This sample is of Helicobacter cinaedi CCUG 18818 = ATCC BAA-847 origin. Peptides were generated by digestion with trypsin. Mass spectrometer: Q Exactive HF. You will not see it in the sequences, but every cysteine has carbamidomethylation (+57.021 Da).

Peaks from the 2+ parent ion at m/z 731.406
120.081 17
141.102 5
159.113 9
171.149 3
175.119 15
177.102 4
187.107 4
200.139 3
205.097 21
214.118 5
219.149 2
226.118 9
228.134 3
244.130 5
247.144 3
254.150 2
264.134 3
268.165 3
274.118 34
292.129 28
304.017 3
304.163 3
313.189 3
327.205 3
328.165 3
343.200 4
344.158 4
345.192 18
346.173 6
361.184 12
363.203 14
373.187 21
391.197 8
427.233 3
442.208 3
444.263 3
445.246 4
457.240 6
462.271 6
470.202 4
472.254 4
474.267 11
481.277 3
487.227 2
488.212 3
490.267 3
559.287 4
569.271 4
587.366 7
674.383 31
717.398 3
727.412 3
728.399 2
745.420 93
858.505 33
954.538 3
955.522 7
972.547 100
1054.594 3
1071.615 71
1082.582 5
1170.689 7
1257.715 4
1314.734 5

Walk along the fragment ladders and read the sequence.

Precursor (2+) at m/z 731.406: neutral mass 1460.797 Da.

y series from the C-terminal end, starting value H2O + H+ (19.018):
y1 175.119: +156.101 = R
y2 304.163: +129.044 = E
y3 361.184: +57.021 = G
y4 474.267: +113.083 = L/I
y6 674.383: +200.116 = possibly L/I + S, or T + V
y7 745.420: +71.037 = A
y8 858.505: +113.085 = L/I
y9 972.547: +114.042 = N
y10 1071.615: +99.068 = V
y11 1170.689: +99.074 = V
y12 1257.715: +87.026 = S
y13 1314.734: +57.019 = G
From the last y ion up to MH+: 147.07 = F

b series read N-terminus first; origin at a proton (1.007):
b2 205.097: +204.090 = possibly F + G
b3 292.129: +87.032 = S
b4 391.197: +99.068 = V
b5 490.267: +99.070 = V
b7 717.398: +227.131 = possibly A + R, or L/I + N, or Q + V

What the steps support is FGSVVNLA[200.116 Da]LGER; they leave the rest open. Any L could be I.

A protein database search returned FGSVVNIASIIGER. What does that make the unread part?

SI accounts for the 200.116 gap (calc. 200.116).
Total: 1460.799 Da calculated, 1460.797 Da from the precursor.

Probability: 99%
Fragment annotation:
y1 +R 175.119
y2 +E 304.163
y3 +G 361.184
y4 +I 474.267
y6 +SI 674.383
y7 +A 745.420
y8 +I 858.505
y9 +N 972.547
y10 +V 1071.615
y11 +V 1170.689
y12 +S 1257.715
y13 +G 1314.734
b2 +FG 205.097
b3 +S 292.129
b4 +V 391.197
b5 +V 490.267
b7 +NI 717.398
y3-NH3 344.158
y4-NH3 457.240
y7-H2O 727.412
y7-NH3 728.399
y9-H2O 954.538
y9-NH3 955.522
y10-NH3 1054.594
b3-H2O 274.118
b4-H2O 373.187
b5-H2O 472.254
a2 177.102
a3 264.134
a4 363.203
a5 462.271
SV-CO internal 159.113
SV internal 187.107
NI-CO internal 200.139
VN internal 214.118
GSV-H2O internal 226.118
NI internal 228.134
GSV internal 244.130
VVN internal 313.189
VNI internal 327.205
GSVV internal 343.200
F immonium 120.081